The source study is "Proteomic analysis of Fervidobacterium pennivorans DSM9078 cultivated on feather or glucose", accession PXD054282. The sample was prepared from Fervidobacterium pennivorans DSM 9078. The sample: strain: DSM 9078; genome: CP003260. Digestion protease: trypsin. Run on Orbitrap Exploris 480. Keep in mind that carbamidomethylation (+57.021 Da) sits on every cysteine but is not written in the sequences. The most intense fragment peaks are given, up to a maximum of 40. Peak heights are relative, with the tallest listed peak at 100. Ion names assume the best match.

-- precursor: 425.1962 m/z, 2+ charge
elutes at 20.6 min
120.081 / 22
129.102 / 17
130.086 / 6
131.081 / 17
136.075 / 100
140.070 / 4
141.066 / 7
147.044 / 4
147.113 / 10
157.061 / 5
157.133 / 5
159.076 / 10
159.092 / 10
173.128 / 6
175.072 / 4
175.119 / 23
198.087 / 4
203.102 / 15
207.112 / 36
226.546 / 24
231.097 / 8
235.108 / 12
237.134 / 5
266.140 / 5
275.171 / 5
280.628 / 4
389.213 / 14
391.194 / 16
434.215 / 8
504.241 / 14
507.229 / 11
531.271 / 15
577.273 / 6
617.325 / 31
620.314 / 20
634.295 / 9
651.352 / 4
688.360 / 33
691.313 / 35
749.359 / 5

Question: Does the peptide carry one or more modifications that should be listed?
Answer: No, none to report.

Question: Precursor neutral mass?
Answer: 848.378 Da, from (m/z − 1.00728) × 2.

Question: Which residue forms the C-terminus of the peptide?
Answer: Arginine (R)

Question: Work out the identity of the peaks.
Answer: a2 at 131.081; b2-18 at 141.066; b2 at 159.076; imm. W at 159.092; y1 at 175.119; b3-18 at 198.087; y4-17^2 at 280.628; y3 at 391.194; y4 at 577.273; y5 at 634.295; y6 at 691.313

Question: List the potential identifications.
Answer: GTGGWTDR (confidence 99%)

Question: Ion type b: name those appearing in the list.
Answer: b2.

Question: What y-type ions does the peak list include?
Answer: y1, y3, y4, y5 and y6.

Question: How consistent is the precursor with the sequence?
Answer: Error in ppm: +0.2 (calculated m/z 425.1961).